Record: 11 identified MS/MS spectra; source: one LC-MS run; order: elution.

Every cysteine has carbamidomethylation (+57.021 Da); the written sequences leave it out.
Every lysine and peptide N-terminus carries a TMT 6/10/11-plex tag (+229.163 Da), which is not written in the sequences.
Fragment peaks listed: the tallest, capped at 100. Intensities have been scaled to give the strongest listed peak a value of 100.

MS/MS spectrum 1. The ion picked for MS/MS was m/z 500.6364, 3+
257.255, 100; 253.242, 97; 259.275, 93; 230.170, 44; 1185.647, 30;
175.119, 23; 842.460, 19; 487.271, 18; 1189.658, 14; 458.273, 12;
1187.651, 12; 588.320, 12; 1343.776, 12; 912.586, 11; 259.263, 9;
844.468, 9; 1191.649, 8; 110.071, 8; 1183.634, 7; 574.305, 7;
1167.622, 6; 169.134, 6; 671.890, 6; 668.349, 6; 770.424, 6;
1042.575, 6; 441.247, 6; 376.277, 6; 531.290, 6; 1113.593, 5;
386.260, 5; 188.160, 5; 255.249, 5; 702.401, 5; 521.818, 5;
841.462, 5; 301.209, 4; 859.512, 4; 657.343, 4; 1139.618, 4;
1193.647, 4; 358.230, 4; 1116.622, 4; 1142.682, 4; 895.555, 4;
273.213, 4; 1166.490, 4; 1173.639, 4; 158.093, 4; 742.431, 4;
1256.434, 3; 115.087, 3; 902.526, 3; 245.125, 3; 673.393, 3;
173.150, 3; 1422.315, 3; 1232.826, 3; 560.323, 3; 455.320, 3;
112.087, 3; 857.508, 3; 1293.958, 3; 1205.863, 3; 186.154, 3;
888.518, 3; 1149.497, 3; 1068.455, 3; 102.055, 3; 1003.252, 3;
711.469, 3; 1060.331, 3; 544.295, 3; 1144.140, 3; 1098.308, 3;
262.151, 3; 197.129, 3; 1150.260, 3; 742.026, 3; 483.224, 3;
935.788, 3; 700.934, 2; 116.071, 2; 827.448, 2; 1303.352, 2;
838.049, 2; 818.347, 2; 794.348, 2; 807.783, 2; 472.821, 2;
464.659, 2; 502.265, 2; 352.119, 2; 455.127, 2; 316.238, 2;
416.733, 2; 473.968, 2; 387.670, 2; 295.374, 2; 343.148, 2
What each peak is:
y1: 175.119
y2: 262.151
y4: 458.273
y6: 912.586
y8: 1142.682
b1: 301.209
b2: 358.230
b3: 487.271
b4: 588.320
b6(2+): 521.818
y1-NH3: 158.093
y2-NH3: 245.125
y4-NH3: 441.247
y6-NH3: 895.555
a1: 273.213
a4: 560.323
imm E: 102.055
imm R-NH3: 112.087
intact tag: 230.170
Candidate: AGETPKPVSR
Conf.: good, 90%
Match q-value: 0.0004

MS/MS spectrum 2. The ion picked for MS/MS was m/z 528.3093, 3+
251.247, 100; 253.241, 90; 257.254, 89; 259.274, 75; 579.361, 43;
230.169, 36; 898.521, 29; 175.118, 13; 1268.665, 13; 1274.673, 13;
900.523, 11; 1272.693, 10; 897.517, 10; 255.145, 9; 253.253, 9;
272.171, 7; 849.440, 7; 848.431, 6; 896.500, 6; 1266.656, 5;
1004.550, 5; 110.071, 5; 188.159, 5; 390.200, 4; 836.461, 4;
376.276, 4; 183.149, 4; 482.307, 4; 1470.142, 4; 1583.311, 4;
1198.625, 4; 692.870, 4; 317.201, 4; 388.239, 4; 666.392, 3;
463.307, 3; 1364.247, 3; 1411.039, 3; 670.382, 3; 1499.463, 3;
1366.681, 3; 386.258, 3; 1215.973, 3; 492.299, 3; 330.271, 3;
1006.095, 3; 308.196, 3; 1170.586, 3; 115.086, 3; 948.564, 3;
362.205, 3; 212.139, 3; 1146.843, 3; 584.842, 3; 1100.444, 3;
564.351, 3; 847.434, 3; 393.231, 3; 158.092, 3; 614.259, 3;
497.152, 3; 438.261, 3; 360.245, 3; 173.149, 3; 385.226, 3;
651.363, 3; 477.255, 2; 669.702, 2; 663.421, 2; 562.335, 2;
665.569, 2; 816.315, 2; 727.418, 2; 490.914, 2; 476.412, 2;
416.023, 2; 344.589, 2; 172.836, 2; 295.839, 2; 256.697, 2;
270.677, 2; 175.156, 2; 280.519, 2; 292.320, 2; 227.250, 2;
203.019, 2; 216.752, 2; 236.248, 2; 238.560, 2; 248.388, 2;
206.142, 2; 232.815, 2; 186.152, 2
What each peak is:
y1: 175.118
y2: 272.171
y4: 482.307
y5: 579.361
y7: 836.461
b1: 390.200
b3(2+): 438.261
b4: 1004.550
y1-NH3: 158.092
y2-NH3: 255.145
y5-NH3: 562.335
a1: 362.205
intact tag: 230.169
Candidate: CKQEPPIPR
Conf.: good, 90%
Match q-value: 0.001

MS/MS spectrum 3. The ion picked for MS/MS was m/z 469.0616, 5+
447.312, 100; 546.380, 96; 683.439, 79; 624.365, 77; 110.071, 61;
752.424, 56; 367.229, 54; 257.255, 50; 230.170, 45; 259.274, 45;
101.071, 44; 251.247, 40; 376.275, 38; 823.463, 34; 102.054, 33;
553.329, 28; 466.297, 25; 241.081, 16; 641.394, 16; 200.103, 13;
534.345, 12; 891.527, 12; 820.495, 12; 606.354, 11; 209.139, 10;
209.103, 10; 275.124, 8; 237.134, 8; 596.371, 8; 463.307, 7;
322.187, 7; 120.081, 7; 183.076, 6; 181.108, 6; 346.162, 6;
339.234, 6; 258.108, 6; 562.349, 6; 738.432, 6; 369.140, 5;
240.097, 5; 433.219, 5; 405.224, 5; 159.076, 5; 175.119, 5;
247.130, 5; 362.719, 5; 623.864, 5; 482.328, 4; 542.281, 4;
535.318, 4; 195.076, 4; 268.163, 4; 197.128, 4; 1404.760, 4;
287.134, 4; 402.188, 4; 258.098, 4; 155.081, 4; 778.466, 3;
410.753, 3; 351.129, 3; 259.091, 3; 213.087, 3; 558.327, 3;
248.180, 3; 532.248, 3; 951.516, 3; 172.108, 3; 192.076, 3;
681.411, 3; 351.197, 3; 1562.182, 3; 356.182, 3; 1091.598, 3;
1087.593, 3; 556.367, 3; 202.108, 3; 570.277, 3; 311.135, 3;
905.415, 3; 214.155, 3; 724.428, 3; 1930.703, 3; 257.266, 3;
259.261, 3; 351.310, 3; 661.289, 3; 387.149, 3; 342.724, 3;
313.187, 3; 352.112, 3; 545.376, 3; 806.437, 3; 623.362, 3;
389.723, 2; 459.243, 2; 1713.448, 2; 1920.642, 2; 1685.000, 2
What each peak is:
y1: 376.275
y2: 447.312
y3: 546.380
y4: 683.439
y5: 820.495
y5(2+): 410.753
y6: 891.527
b1: 367.229
b2: 466.297
b3: 553.329
b4: 624.365
b5: 752.424
b6: 823.463
b7: 951.516
y8-NH3(2+): 558.327
b3-H2O: 535.318
b3-H2O(2+): 268.163
b4-H2O: 606.354
b6-NH3: 806.437
a1: 339.234
a4: 596.371
a5: 724.428
internal-SA: 159.076
internal-AQ-CO: 172.108
internal-AH-CO: 181.108
internal-AQ: 200.103
internal-AH: 209.103
internal-HV-CO: 209.139
internal-HV: 237.134
internal-QE-H2O: 240.097
internal-EE-H2O: 241.081
internal-HH-CO: 247.130
internal-QE: 258.108
internal-EE: 259.091
internal-HH: 275.124
internal-SAQ: 287.134
internal-QLA: 313.187
internal-LAH: 322.187
internal-AHH: 346.162
internal-QEE-H2O: 369.140
internal-QEE: 387.149
internal-LAHH: 459.243
imm Q: 101.071
imm E: 102.054
imm H: 110.071
intact tag: 230.170
Candidate: HVSAQAQEEQLAHHVAK
Conf.: firm, 99%
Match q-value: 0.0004

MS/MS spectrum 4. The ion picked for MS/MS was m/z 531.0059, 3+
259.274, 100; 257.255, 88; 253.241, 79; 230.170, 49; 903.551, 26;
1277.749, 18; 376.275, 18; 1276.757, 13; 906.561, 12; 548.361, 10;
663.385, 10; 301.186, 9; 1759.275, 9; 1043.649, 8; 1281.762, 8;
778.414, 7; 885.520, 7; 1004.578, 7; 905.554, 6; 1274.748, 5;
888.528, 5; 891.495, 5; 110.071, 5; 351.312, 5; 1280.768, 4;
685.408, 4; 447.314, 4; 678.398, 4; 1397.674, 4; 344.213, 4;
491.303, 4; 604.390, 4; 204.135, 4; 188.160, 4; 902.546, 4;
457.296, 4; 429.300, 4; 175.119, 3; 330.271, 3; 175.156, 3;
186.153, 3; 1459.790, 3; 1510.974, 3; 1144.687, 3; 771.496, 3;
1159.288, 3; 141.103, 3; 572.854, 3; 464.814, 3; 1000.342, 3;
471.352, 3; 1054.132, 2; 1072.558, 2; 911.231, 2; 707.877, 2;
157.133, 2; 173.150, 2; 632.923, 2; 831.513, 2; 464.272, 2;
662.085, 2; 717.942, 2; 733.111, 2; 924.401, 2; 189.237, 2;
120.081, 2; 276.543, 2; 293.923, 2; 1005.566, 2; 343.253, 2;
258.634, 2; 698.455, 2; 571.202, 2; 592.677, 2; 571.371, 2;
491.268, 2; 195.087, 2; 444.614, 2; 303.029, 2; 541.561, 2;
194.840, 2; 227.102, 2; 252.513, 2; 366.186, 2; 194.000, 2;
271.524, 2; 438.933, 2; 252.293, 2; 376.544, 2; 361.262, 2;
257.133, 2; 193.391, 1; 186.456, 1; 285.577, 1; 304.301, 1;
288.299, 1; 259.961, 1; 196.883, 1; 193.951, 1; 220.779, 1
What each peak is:
y1: 376.275
y2: 447.314
y3: 548.361
y4: 663.385
y5: 778.414
y6: 891.495
y7: 1004.578
b4(2+): 464.814
b5: 1043.649
b6: 1144.687
b6(2+): 572.854
y2-H2O: 429.300
intact tag: 230.170
Candidate: KLLDDTAK
Conf.: good, 90%
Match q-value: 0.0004

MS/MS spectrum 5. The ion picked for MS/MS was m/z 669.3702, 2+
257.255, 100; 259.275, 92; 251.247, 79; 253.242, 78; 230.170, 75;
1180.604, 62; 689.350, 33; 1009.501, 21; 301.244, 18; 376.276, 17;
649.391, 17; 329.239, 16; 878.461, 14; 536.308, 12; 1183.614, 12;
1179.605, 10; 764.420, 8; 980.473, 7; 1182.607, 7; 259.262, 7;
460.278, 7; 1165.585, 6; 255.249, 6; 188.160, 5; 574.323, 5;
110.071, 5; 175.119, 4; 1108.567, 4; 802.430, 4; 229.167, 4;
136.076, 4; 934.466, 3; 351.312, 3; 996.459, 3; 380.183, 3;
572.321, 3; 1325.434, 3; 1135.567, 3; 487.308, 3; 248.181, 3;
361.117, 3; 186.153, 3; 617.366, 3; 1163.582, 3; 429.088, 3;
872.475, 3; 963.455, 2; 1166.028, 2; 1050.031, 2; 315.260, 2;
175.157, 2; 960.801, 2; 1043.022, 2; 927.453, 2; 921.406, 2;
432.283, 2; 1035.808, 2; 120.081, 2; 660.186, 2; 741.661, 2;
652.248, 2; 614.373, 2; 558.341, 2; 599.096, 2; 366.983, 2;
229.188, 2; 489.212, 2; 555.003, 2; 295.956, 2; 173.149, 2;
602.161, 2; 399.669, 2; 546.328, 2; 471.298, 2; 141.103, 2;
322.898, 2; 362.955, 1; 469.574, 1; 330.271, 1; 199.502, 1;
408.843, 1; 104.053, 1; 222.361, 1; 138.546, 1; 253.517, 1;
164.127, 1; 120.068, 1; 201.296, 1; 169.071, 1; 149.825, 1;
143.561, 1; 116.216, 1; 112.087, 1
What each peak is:
y1: 376.276
y2: 536.308
y3: 649.391
y4: 764.420
y5: 878.461
y6: 1009.501
b1: 329.239
b2: 460.278
b3: 574.323
b4: 689.350
b5: 802.430
a1: 301.244
a2: 432.283
a3: 546.328
internal-MND: 361.117
imm M: 104.053
intact tag: 230.170
Candidate: VMNDLCK
Conf.: firm, 99%
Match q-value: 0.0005

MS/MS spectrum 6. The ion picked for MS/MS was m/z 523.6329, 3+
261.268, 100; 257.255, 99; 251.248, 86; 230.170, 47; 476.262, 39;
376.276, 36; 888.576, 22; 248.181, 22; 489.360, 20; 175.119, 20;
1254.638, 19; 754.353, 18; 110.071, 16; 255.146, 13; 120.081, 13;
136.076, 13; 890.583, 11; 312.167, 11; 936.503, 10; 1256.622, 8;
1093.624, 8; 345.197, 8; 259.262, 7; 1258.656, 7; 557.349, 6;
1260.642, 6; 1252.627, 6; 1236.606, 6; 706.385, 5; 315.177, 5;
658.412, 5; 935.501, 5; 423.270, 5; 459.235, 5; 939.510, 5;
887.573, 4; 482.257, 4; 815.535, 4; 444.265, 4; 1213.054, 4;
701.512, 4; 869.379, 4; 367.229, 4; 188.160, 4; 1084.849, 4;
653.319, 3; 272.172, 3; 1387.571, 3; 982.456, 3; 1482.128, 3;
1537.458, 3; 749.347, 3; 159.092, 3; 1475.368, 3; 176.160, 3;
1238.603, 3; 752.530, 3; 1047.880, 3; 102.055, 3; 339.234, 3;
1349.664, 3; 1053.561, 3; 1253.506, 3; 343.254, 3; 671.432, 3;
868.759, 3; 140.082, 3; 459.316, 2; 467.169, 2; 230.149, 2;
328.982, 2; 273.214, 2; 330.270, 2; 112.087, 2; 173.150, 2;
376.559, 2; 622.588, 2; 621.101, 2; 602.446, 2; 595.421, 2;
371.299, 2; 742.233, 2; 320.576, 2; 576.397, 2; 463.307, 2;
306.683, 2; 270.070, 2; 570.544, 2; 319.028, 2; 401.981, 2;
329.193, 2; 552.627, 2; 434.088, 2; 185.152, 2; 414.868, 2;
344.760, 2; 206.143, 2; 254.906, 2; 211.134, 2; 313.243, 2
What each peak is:
y1: 175.119
y2: 272.172
y3: 329.193
y4: 476.262
y6: 754.353
y7: 869.379
y8: 982.456
b3: 815.535
b5: 1093.624
y2-NH3: 255.146
y3-NH3: 312.167
y4-NH3: 459.235
imm R-NH3: 112.087
imm F: 120.081
imm Y: 136.076
intact tag: 230.170
Candidate: KLDYDFGPR
Conf.: firm, 99%
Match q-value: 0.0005

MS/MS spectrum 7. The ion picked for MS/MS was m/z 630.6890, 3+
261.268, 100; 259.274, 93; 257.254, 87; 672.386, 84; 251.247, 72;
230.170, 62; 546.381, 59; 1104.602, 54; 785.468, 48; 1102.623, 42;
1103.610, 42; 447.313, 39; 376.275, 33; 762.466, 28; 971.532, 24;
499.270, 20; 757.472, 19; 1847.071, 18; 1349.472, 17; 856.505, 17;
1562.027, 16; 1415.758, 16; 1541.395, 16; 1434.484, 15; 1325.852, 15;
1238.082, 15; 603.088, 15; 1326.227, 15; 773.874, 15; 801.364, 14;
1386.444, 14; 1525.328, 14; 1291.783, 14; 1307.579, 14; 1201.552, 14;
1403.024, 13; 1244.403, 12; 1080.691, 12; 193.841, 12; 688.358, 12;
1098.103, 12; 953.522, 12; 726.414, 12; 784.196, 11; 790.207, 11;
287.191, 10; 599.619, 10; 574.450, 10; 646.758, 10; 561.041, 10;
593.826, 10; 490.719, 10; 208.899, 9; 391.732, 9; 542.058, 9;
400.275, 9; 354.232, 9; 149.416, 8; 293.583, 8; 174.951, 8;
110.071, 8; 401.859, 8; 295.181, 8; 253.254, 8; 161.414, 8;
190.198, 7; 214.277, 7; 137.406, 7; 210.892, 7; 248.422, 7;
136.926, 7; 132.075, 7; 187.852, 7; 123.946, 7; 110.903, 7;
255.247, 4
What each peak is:
y1: 376.275
y2: 447.313
y3: 546.381
b1: 287.191
b2: 400.275
b5: 672.386
b6: 785.468
b7: 856.505
b8: 971.532
b8-H2O: 953.522
a6: 757.472
intact tag: 230.170
Candidate: GISQGLADNCVVAK
Conf.: firm, 99%
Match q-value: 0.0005

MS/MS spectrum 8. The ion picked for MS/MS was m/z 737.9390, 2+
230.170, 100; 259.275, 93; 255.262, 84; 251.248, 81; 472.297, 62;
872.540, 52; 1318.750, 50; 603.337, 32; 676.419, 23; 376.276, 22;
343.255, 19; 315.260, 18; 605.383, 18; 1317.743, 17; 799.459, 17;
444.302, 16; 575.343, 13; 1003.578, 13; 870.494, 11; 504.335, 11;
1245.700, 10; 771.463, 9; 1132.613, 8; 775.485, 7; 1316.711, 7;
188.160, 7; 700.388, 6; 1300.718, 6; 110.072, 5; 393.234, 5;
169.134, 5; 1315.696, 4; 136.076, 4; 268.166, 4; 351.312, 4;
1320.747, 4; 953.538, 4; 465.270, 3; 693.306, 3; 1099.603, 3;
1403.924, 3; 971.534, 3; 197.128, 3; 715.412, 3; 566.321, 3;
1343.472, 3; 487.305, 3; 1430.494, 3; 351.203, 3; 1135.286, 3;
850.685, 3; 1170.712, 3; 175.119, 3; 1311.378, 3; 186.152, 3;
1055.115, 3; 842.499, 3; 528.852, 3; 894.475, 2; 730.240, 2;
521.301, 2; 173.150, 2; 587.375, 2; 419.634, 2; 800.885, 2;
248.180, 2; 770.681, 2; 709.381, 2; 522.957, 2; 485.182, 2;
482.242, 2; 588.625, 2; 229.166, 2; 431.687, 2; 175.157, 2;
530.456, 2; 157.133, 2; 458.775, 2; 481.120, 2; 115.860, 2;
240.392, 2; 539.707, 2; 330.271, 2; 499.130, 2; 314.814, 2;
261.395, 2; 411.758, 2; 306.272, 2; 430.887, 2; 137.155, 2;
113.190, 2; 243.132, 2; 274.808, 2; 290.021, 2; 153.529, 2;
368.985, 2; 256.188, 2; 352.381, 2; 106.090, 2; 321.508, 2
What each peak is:
y1: 376.276
y2: 504.335
y3: 605.383
y4: 676.419
y5: 775.485
y6: 872.540
y7: 1003.578
y8: 1132.613
b1: 343.255
b2: 472.297
b3: 603.337
b4: 700.388
b5: 799.459
b6: 870.494
b7: 971.534
b8: 1099.603
y2-NH3: 487.305
y3-H2O: 587.375
b7-H2O: 953.538
a1: 315.260
a2: 444.302
a3: 575.343
a5: 771.463
a6: 842.499
internal-PVA: 268.166
intact tag: 230.170
Candidate: LEMPVATQK
Conf.: firm, 99%
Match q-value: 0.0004

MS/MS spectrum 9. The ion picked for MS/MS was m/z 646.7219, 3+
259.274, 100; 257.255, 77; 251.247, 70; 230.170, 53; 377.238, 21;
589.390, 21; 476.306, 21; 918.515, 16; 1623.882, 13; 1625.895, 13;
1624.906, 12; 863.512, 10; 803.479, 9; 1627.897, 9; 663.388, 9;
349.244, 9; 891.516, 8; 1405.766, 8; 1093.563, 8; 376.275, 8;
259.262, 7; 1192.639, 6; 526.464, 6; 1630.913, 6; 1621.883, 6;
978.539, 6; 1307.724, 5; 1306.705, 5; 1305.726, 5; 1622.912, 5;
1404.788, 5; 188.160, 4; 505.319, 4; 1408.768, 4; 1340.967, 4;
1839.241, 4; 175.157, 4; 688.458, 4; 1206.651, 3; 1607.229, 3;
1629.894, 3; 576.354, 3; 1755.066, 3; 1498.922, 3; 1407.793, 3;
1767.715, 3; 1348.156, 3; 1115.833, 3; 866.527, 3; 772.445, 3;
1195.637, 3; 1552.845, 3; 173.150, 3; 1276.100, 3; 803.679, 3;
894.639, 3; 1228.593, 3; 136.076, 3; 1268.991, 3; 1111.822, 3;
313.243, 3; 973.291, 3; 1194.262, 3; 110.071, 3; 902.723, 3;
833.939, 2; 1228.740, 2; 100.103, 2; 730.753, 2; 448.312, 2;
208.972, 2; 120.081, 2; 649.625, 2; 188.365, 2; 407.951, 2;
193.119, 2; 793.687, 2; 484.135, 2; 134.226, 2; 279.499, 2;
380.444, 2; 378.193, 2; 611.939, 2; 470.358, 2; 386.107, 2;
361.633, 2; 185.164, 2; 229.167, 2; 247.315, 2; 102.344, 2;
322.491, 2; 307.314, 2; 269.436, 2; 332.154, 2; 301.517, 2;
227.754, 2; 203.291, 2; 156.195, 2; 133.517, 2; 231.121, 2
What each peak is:
y1: 376.275
y2: 505.319
y3: 576.354
y4: 663.388
b1: 377.238
b2: 476.306
b3: 589.390
b4: 688.458
b5: 803.479
b6: 918.515
a1: 349.244
a2: 448.312
imm F: 120.081
intact tag: 230.170
Candidate: FVLVDDKSAEK
Conf.: firm, 99%
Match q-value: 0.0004

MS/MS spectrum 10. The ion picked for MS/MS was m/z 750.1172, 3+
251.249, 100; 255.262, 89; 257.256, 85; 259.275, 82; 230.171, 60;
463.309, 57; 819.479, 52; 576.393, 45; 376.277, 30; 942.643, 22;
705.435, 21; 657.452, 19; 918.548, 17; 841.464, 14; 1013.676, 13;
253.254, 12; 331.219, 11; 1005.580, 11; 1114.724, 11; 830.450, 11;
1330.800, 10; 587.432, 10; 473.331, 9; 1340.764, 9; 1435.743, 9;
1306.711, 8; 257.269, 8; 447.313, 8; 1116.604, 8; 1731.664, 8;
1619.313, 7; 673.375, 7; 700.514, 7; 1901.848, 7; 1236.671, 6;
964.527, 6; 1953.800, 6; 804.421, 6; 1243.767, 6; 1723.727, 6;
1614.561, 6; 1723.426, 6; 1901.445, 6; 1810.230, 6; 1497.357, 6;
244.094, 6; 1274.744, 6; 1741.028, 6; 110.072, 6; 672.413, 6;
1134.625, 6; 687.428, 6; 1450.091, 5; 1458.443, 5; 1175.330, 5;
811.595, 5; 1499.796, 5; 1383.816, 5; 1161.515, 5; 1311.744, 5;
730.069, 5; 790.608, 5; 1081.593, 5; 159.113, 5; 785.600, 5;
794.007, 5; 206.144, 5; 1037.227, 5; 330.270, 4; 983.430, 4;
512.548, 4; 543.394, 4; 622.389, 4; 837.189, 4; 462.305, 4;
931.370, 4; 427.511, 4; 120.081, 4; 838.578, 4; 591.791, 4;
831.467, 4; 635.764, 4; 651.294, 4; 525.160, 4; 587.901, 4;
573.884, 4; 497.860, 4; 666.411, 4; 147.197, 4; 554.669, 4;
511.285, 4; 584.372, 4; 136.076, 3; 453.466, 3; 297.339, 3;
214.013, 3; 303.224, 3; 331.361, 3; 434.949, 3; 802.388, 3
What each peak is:
y1: 376.277
y2: 463.309
y3: 576.393
y4: 705.435
y5: 819.479
y6: 918.548
y7: 1005.580
y8: 1134.625
y10: 1306.711
y11: 1435.743
y13(2+): 831.467
b1: 587.432
b2: 700.514
b4: 942.643
b5: 1013.676
b6: 1114.724
b7: 1243.767
b7(2+): 622.389
b8: 1330.800
y4-H2O: 687.428
y8-H2O: 1116.604
a3: 785.600
intact tag: 230.171
Candidate: KLIEATESVNELSK
Conf.: firm, 99%
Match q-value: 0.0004

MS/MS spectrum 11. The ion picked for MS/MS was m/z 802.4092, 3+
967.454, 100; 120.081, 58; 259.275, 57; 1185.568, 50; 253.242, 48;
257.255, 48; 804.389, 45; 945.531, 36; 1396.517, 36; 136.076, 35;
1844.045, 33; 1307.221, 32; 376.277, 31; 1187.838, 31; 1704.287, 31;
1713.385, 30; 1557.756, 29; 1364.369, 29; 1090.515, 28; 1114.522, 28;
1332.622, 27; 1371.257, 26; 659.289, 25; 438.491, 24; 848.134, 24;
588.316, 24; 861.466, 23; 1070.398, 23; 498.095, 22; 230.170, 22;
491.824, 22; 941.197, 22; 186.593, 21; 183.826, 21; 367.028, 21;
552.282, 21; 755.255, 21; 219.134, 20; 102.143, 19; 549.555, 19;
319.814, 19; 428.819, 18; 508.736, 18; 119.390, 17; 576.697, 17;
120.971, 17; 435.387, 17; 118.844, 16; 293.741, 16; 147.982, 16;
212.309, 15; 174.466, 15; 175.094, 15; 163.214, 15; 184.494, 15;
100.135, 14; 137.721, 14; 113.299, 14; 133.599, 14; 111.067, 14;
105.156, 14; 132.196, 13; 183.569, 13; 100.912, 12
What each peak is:
y1: 376.277
y6: 945.531
b4: 588.316
b6: 804.389
b7: 967.454
b8: 1114.522
b9: 1185.568
b10: 1332.622
imm F: 120.081
imm Y: 136.076
intact tag: 230.170
Candidate: VGSDSEYFAFGAFDGLHK
Conf.: good, 90%
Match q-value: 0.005

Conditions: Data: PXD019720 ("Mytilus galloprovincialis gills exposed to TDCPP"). This sample is of Mytilus galloprovincialis origin. Experimental condition: run type: fraction series; material: gills; mixed conditions: control, solvent control (acetone) and TDCPP 10 µg/L at 7 and 28 days; extract: high pH reversed-phase peptide fraction; fraction: fraction 5. Protein digestion was performed with trypsin. Measured on LTQ Orbitrap Elite.